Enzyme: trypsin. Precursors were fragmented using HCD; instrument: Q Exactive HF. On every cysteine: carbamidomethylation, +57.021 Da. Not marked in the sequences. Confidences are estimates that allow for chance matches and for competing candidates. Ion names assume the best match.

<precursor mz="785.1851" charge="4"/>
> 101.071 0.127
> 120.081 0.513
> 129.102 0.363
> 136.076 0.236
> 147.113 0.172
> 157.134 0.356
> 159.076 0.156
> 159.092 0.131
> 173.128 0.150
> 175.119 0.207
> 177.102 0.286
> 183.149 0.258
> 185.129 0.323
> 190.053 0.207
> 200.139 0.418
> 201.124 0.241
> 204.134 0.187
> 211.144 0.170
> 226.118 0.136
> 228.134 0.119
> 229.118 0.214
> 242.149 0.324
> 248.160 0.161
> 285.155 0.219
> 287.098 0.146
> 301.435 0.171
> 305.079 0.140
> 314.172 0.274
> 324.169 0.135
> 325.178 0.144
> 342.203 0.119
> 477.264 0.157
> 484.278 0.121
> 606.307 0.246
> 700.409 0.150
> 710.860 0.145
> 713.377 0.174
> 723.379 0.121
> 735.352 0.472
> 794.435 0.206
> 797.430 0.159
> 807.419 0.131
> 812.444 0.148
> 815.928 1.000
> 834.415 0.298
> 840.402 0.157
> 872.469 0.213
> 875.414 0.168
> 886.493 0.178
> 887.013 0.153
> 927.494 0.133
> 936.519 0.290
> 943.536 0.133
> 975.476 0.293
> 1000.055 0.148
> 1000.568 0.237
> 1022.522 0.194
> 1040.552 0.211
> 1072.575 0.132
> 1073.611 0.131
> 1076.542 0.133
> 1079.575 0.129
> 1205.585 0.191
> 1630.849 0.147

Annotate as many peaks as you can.
y1 147.113, y2 248.160, y4 477.264, y5 606.307, y6 735.352, y7 834.415, y9 1076.542, y10 1205.585, y12 2+ 710.860, y14 1630.849, y14 2+ 815.928, y15 2+ 872.469, b2 185.129, b3 314.172, b5 484.278, b7 713.377, b8 812.444, b10 1040.552, y1-H2O 129.102, y14-NH3 2+ 807.419, y16-H2O 2+ 927.494, b8-H2O 794.435, a2 157.134, internal-TV-CO 173.128, internal-LP-CO 183.149, internal-TV 201.124, internal-LP 211.144, internal-EV 229.118, internal-LQ 242.149, internal-LEV 342.203, Q immonium 101.071

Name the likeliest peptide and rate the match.
1. ALEVAQTVIDILQLPISKEELVEETQTK (prob. 99%)

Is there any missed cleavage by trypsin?
Missed cleavages: 1; C-terminal to K18.

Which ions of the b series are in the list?
b2, b3, b5, b7, b8 and b10.